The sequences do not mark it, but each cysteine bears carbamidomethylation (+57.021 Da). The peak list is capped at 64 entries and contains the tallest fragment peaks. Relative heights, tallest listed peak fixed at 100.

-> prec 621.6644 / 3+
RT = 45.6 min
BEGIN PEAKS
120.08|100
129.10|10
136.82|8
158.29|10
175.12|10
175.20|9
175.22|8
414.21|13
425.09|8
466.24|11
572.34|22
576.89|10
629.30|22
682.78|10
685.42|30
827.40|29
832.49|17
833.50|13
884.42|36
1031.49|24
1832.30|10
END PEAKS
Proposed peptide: KLTTQIFFGPTYYQR, probability 99%
PTMs: none
Monoisotopic mass: 1861.9727 Da
Precursor error: -0.7 ppm
Explained intensity: 76%
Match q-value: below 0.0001
Protein: DNA-directed RNA polymerase II subunit RPB2 (rpb-2, Q10578)
Protein positions: 1042-1056
Precursor neutral mass: 1861.971 Da
Order taken from the database: K1-Q5, P10-T11, Y13-Q14
Peak identities: {"y1+": 175.12, "y3+": 466.24, "y4+": 629.30, "y6+": 827.40, "y6++": 414.21, "y7+": 884.42, "y8+": 1031.49, "b5+": 572.34, "b6+": 685.42, "b7+": 832.49, "imm. F": 120.08}

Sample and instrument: Sample origin: Caenorhabditis elegans. Sample conditions: material: embryos; treatment: heat stress (26 °C); extract: GFP-Trap immunoprecipitation. Enzymatic digestion was performed using trypsin. Peptides were fragmented with HCD and the spectra were recorded on Orbitrap Exploris 480.